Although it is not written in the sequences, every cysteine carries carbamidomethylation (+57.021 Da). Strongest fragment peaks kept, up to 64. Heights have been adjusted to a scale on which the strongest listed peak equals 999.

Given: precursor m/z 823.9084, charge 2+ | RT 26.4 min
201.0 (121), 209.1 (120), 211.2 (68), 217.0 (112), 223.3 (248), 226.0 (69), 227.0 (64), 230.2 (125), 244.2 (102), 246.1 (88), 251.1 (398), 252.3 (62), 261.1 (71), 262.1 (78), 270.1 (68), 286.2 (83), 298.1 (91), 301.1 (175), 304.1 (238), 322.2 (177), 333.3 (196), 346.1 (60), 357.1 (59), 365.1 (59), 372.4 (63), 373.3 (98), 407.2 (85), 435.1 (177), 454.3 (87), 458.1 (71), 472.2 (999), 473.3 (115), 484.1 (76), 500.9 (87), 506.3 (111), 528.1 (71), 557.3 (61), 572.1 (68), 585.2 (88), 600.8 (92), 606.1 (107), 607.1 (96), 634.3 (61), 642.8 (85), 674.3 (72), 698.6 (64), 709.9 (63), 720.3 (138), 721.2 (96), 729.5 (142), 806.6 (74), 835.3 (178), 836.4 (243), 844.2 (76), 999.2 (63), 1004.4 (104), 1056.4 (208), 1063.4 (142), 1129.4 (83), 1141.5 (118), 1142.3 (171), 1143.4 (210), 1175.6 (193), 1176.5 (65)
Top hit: HLAIAHCDAADPISR, 99%
Modified residues: only the fixed ones
Chemical formula: C69H111N23O22S
Calculated monoisotopic mass: 1645.7995 Da
Precursor error: +1.7 ppm
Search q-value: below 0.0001
Protein match: Uncharacterized protein YeaD (yeaD, P94475)
Protein positions: 304-318
Observed mass: 1645.802 Da
Residues whose order the peaks leave open: H1-L2, I4-A5, C7-D8, A9-D11, P12-I13, S14-R15
Fragment assignments:
- 262.1: y2
- 472.2: y4
- 729.5: y7
- 365.1: y7^2+
- 1004.4: y9
- 1141.5: y10
- 251.1: b2
- 322.2: b3
- 506.3: b5
- 1175.6: b11
- 244.2: y2-18
- 454.3: y4-18
- 304.1: b3-18
- 407.2: a4
- 473.3: y4 M+1
- 1176.5: b11 M+1

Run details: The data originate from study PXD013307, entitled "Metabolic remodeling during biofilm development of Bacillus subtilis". Biological source: Bacillus subtilis subsp. subtilis NCIB 3610 = ATCC 6051 = DSM 10. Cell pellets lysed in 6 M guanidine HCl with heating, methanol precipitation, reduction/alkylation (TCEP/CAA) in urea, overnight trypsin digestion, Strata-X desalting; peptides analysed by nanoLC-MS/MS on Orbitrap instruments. The peptides result from digestion with trypsin. Fragmentation technique: HCD. MS2 resolution: low (0.5 m/z tolerance).